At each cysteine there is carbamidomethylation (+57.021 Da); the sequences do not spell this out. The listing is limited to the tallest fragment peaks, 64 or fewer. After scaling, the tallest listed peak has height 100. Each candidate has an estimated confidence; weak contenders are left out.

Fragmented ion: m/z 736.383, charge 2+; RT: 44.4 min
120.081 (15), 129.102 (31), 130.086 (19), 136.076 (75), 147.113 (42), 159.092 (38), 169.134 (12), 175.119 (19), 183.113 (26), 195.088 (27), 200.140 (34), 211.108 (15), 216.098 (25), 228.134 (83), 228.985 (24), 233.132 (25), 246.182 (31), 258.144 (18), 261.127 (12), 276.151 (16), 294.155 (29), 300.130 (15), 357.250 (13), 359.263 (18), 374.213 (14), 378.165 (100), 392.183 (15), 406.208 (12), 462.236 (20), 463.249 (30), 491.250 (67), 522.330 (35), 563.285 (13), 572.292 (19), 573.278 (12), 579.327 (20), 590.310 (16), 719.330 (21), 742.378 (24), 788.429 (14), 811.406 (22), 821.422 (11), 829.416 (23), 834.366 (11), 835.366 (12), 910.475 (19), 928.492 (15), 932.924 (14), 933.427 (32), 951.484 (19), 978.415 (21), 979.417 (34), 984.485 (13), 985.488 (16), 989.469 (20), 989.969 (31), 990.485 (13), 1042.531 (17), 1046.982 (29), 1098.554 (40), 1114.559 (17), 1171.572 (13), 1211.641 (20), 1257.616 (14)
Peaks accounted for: 175.119 = y1, 788.429 = y7, 951.484 = y8, 1098.554 = y9, 1211.641 = y10, 261.127 = b2, 374.213 = b3, 233.132 = a2, 120.081 = imm(F), 136.076 = imm(Y)
Proposed peptides:
  M[+15.9949]IIFYAIGEKDR 90%
Mods: oxidation on M1; Formula: C67H106N16O19S; Bond coverage: 5 of 11; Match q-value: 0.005; Neutral mass: 1470.751 Da; Order not shown by the fragments: M1-I2, A6-D11

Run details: Experimental condition: organism: Metallosphaera javensis; material: whole cells; treatment: none (host monoculture). Cleavage enzyme: trypsin. MS instrument: Orbitrap Exploris 480 | fragmentation: HCD.